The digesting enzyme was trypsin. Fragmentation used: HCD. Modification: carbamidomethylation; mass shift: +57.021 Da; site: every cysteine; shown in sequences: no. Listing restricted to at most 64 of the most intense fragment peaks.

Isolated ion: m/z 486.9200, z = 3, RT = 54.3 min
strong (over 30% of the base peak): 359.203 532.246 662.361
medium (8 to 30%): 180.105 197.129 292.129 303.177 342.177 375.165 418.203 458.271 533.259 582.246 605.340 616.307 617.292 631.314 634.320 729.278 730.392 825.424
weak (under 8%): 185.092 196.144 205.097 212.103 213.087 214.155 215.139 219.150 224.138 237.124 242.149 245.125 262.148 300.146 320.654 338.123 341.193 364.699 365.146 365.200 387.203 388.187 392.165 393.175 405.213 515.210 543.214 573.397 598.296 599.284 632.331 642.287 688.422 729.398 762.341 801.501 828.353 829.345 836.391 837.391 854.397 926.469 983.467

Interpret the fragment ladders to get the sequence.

Converting the precursor at m/z 486.9200 (3+) to neutral mass gives 1457.738 Da.

From the C-terminus, the y series, with water plus one proton (19.018) as its origin:
y2 262.148: +243.130 = a gap, perhaps D + K, or R + S
y3 359.203: +97.055 = P
y4 458.271: +99.068 = V
y5 605.340: +147.069 = F
y6 662.361: +57.021 = G
y7 825.424: +163.063 = Y
y8 926.469: +101.045 = T
Gap between the last y ion and the whole peptide (MH+): 532.28 = an unread stretch

b series read N-terminus first; origin at a proton (1.007):
b2 242.149: +241.142 = a gap, perhaps L/I + Q
b3 405.213: +163.064 = Y
b5 634.320: +229.107 = a gap, perhaps Q + T
b7 854.397: +220.077 = a gap, perhaps G + Y

The complement of y 926.469 lies 128.07 from b 405.213: Q

Together the steps give {241.142}YQTYGFVP{243.130}, with each open stretch written as its mass.

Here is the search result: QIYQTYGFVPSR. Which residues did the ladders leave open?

QI accounts for the 241.142 gap (calc. 241.143).
SR accounts for the 243.130 gap (calc. 243.133).
Peptide mass: 1457.730 Da (calculated).

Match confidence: secure, 99%
Fragment ions: y3 359.203; y6 662.361; y4 458.271; y5++ 303.177; y5 605.340; y3-NH3 342.177; b5 634.320; b5-H2O 616.307; int(YQ) 292.129; b5-NH3 617.292; y7 825.424; int(YQT-H2O) 375.165; int(VP) 197.129; y3++ 180.105; y3-H2O 341.193; a2 214.155; b3 405.213; b2 242.149; b7 854.397; int(GF) 205.097; b3-H2O 387.203; b7-H2O 836.391; int(YQT) 393.175; y2-NH3 245.125; y2 262.148; int(PS) 185.092; b8-H2O 983.467; b3-NH3 388.187; b2-H2O 224.138; y8 926.469